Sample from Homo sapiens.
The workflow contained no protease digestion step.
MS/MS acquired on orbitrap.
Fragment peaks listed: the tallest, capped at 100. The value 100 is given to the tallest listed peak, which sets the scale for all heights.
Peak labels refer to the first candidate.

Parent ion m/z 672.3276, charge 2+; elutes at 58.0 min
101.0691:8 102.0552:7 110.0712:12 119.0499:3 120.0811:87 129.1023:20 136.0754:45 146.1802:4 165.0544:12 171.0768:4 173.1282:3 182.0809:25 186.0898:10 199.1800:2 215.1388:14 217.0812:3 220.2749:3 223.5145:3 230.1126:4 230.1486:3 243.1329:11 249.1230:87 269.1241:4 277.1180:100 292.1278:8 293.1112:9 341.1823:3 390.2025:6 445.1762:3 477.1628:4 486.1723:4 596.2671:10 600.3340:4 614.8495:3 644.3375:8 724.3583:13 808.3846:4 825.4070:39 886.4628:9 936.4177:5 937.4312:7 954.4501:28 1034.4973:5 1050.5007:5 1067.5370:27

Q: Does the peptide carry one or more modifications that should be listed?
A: The answer is no.

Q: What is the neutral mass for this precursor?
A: Taking the proton mass 1.00728 off the m/z and then multiplying by 2 gives 1342.641 Da.

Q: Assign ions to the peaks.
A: 182.0809 is y1 +Y | 596.2671 is y5 | 724.3583 is y6 +K | 825.4070 is y7 +T | 954.4501 is y8 +E | 1067.5370 is y9 +I | 277.1180 is b2 +FE | 390.2025 is b3 +I | 292.1278 is y2-H2O | 293.1112 is y2-NH3 | 808.3846 is y7-NH3 | 937.4312 is y8-NH3 | 1050.5007 is y9-NH3 | 249.1230 is a2 | 215.1388 is EI-CO internal | 230.1126 is TQ internal | 230.1486 is TK internal | 243.1329 is EI internal | 102.0552 is imm E | 120.0811 is imm F | 136.0754 is imm Y

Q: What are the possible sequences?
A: FEIETKQGTQY
Probability: 99%

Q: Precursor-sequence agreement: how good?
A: m/z calculated: 672.3275. Resulting error: +0.1 ppm.

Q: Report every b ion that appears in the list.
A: b2 and b3.